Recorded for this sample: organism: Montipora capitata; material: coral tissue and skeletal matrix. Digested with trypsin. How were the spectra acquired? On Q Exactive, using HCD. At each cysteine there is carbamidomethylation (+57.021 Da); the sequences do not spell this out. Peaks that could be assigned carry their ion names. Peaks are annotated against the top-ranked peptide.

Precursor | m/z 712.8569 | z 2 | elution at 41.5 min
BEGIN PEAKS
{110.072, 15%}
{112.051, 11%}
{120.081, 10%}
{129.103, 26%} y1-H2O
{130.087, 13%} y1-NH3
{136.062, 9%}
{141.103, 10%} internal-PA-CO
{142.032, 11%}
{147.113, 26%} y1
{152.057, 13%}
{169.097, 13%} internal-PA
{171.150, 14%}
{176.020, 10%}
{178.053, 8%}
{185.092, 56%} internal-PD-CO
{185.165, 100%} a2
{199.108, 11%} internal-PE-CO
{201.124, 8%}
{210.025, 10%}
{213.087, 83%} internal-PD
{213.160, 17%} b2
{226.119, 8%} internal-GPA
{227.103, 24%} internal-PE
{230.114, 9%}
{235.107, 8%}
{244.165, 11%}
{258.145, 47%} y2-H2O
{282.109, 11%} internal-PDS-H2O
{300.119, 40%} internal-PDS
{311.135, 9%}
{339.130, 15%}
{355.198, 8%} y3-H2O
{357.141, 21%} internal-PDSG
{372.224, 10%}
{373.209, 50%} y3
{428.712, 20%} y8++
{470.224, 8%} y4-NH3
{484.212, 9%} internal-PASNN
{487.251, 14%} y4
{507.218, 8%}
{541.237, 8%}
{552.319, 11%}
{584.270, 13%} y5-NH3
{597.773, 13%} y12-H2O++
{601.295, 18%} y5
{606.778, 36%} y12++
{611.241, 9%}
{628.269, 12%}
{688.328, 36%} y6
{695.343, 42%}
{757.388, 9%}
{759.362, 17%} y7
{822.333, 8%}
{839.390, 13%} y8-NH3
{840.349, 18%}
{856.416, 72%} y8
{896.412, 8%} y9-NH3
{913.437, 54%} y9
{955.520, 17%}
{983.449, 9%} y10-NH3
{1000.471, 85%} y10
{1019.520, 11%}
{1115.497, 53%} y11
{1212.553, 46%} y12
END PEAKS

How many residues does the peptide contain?
A total of 14 residues.

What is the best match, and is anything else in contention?
1. VIPDSGPASNNPEK - firm, 99%

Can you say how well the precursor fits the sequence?
With a calculated m/z of 712.8544, the error comes to +3.5 ppm.